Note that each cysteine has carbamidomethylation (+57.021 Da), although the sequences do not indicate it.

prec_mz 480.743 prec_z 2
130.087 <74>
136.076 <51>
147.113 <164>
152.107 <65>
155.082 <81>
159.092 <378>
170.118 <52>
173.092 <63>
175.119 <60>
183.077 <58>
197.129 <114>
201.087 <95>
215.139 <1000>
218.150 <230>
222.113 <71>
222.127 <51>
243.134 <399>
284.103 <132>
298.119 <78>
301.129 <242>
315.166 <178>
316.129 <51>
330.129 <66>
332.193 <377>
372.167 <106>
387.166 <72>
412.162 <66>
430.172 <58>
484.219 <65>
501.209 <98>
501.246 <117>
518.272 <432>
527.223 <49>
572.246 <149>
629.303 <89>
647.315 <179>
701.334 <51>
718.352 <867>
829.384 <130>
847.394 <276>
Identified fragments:
m/z 147.113: y1 +K
m/z 218.150: y2 +A
m/z 332.193: y3 +N
m/z 518.272: y4 +W
m/z 647.315: y5 +E
m/z 718.352: y6 +A
m/z 847.394: y7 +E
m/z 243.134: b2 +LE
m/z 130.087: y1-NH3
m/z 315.166: y3-NH3
m/z 501.246: y4-NH3
m/z 829.384: y7-H2O
m/z 215.139: a2
m/z 173.092: internal EA-CO
m/z 183.077: internal EA-H2O
m/z 201.087: internal EA
m/z 298.119: internal EW-H2O
m/z 301.129: internal WN
m/z 316.129: internal EW
m/z 330.129: internal EAE
m/z 372.167: internal WNA
m/z 387.166: internal AEW
m/z 412.162: internal EWN-H2O
m/z 430.172: internal EWN
m/z 501.209: internal AEWN
m/z 159.092: Imm-W
Call: LEAEWNAK
Confidence: almost certain, 99%
Mods: none | Calculated monoisotopic mass: 959.4712 Da | Backbone bonds with an ion: 7 of 7 | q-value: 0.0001 | Neutral mass: 959.471 Da

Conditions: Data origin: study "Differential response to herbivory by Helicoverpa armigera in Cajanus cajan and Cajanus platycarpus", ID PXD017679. This sample is of Cajanus cajan origin. Leaf proteomes of pod borer susceptible Cajanus cajan and resistant wild relative Cajanus platycarpus are compared after Helicoverpa armigera herbivory. The design likely includes control and herbivore-fed leaves at time points such as 96 h. The peptides come from proteins digested with trypsin. Acquired on Q Exactive HF.